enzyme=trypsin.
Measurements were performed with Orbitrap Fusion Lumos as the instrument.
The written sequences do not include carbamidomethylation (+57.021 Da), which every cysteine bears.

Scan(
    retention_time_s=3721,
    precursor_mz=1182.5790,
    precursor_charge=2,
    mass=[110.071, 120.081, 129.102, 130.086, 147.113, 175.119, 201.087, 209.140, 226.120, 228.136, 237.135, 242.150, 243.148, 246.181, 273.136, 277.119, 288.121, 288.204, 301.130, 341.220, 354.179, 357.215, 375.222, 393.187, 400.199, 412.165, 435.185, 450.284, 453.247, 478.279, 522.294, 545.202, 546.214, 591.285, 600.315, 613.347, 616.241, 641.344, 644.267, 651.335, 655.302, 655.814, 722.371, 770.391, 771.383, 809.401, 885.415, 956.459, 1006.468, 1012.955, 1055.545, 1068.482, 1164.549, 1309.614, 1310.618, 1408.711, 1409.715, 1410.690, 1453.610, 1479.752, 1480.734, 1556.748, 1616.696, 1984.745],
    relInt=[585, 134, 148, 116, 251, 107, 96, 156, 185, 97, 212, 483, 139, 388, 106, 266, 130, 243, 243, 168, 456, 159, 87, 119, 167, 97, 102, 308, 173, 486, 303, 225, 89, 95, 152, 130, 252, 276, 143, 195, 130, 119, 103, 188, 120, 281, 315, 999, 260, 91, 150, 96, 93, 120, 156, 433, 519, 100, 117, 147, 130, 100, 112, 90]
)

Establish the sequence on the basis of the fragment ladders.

For the precursor at m/z 1182.5790 in charge state 2+, the neutral mass is 2363.143 Da.

y ladder (C-terminus first), start = water + proton (19.018):
y1 147.113: +128.095 = K
y2 246.181: +99.068 = V
y3 375.222: +129.041 = E
y4 522.294: +147.072 = F
y5 651.335: +129.041 = E
y6 722.371: +71.036 = A
y7 809.401: +87.030 = S
y9 1055.545: +246.144 = maybe F + V; order not shown
y ion 1479.752: +424.207 = a stretch of undetermined residues
How far from the last y ion to MH+? 884.40 = a stretch of undetermined residues

Starting from a proton (1.007), the b series reads from the N-terminus:
b2 242.150: +241.143 = maybe L/I + Q; order not shown
b3 341.220: +99.070 = V
b4 478.279: +137.059 = H
b5 641.344: +163.065 = Y
b6 770.391: +129.047 = E
b7 885.415: +115.024 = D
b8 956.459: +71.044 = A
b ion 1309.614: +353.155 = a stretch of undetermined residues

So far the sequence reads (241.143 Da)VHYEDA(353.155 Da)(246.144 Da)SAEFEVK, with masses in place of the unread parts.

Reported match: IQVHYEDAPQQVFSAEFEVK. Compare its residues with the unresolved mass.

IQ accounts for the 241.143 gap (calc. 241.143).
PQQ accounts for the 353.155 gap (calc. 353.170).
VF accounts for the 246.144 gap (calc. 246.137).
Calculated mass 2363.143 Da; observed 2363.143 Da.

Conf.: very high, 99%
Assignments: 147.113: y1; 246.181: y2; 375.222: y3; 522.294: y4; 651.335: y5; 722.371: y6; 809.401: y7; 1055.545: y9; 1479.752: y13; 242.150: b2; 341.220: b3; 478.279: b4; 641.344: b5; 770.391: b6; 885.415: b7; 956.459: b8; 591.285: b10++; 1309.614: b11; 655.302: b11++; 1408.711: b12; 129.102: y1-H2O; 130.086: y1-NH3; 357.215: y3-H2O; 1164.549: b10-NH3; 450.284: a4; 613.347: a5; 201.087: int. AE; 209.140: int. VH-CO; 226.120: int. PQ; 228.136: int. QV; 237.135: int. VH; 273.136: int. HY-CO; 277.119: int. EF; 288.121: int. SAE; 301.130: int. HY; 354.179: int. PQQ; 400.199: int. VHY; 453.247: int. PQQV; 545.202: int. HYED; 600.315: int. PQQVF; 110.071: immonium H; 120.081: immonium F; 1310.618: b11 isotope; 1409.715: b12 isotope